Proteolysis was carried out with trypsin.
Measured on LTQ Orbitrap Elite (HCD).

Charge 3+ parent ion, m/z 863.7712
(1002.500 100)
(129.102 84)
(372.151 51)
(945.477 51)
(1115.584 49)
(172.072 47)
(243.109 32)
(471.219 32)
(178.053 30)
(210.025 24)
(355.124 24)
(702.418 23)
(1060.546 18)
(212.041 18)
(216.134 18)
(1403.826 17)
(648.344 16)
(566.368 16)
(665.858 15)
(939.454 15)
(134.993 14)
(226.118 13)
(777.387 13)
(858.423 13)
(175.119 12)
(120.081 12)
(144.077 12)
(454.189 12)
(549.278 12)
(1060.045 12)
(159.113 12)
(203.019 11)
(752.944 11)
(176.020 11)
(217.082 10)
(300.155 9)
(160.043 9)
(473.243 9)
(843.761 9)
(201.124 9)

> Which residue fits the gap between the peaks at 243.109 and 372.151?
Between the peaks lies a gap of 129.042, matching glutamate (E), for which the residue mass is 129.043.

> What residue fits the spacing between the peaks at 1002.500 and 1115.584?
A residue mass of 113.084, that of leucine or isoleucine (L/I), matches the observed gap of 113.084.

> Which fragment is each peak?
175.119 -> y1 +R; 549.278 -> y4 +WTS; 648.344 -> y5 +V; 777.387 -> y6 +E; 945.477 -> y8 +PA; 473.243 -> y8(2+); 1002.500 -> y9 +G; 1115.584 -> y10 +L; 665.858 -> y12(2+) +SK; 939.454 -> y17(2+); 1060.045 -> y19(2+) +LK; 172.072 -> b1 +[+43.0058]-Q; 243.109 -> b2 +A; 372.151 -> b3 +E; 471.219 -> b4 +V; 355.124 -> b3-NH3; 454.189 -> b4-NH3; 144.077 -> a1; 216.134 -> int SK; 217.082 -> int TD; 226.118 -> int GPA; 300.155 -> int AEV; 1060.546 -> y19(2+) M+1

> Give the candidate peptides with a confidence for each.
[+43.0058]-QAEVLKAEMTDSKLGPAEVWTSR
Conf.: fairly high, 90%

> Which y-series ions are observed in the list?
y1, y4, y5, y6, y8, y9, y10, y12, y17 and y19.